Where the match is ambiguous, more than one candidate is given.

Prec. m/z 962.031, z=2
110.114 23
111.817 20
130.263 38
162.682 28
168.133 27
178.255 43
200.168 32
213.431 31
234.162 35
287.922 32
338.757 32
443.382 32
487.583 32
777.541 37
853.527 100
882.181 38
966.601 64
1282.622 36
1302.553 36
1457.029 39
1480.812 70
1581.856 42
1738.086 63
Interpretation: EVLTGNDEVIGQVLSTLK[Label:13C(6)15N(2)]
Certainty: uncertain, 60%
Neutral mass: 1922.047 Da
Identified fragments: y8 (853.527); y9 (966.601); y14 (1480.812); y15 (1581.856)

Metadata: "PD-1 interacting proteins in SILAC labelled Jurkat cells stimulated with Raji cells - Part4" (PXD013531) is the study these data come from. Material from Homo sapiens was analysed. Recorded for this sample: strain: Jurkat T cells with heavy-labelled Raji B cells; material: PD-1-OST affinity-purified complexes from cell lysate; extract: Strep-Tactin affinity purification. Proteolysis: trypsin. For these measurements the instrument was Orbitrap Fusion Lumos. Fragment peaks have been charge-reduced to 1+ wherever their charge could be determined.